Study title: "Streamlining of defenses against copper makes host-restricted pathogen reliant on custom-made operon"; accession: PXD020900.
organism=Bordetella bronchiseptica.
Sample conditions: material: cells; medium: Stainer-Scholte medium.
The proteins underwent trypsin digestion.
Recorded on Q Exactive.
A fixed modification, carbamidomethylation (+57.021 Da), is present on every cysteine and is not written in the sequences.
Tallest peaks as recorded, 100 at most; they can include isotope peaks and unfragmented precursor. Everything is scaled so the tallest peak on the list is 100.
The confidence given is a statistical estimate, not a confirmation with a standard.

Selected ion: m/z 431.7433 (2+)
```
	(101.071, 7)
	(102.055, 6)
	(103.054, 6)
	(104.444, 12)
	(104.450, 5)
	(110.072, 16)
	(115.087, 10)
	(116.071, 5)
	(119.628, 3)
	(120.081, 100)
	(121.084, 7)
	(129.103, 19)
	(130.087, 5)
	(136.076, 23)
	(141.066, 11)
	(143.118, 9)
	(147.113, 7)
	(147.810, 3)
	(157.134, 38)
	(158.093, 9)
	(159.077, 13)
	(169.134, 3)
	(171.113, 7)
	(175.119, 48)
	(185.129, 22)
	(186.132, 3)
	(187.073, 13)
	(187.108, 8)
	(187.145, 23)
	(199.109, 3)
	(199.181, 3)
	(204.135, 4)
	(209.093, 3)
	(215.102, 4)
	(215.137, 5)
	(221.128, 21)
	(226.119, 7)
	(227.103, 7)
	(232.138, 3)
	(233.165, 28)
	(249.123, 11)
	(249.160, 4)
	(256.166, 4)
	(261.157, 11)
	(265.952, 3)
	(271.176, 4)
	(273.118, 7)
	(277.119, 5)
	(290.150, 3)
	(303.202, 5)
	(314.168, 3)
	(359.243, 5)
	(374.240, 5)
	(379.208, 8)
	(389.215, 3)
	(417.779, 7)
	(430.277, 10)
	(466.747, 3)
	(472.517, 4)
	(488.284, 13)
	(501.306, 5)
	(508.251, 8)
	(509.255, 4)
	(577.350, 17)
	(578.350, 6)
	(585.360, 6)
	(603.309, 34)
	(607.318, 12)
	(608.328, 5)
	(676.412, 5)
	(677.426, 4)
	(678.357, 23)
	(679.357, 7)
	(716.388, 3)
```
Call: ALAVEFGR
Estimated confidence: 99%
Chemical formula: C39H63N11O11
Calculated monoisotopic mass: 861.4709 Da
Mass error: +1.4 ppm
Backbone bonds with an ion: 6 of 7
Measured neutral mass: 861.472 Da
Labelled peaks: 120.08 imm F | 175.12 y1 | 157.13 a2 | 678.36 y6 | 185.13 b2 | 607.32 y5 | 158.09 y1-NH3 | 379.21 y3 | 508.25 y4 | 121.08 imm F 13C | 679.36 y6 13C | 102.06 imm E | 509.26 y4 13C | 256.17 b3 | 186.13 b2 13C | 232.14 y2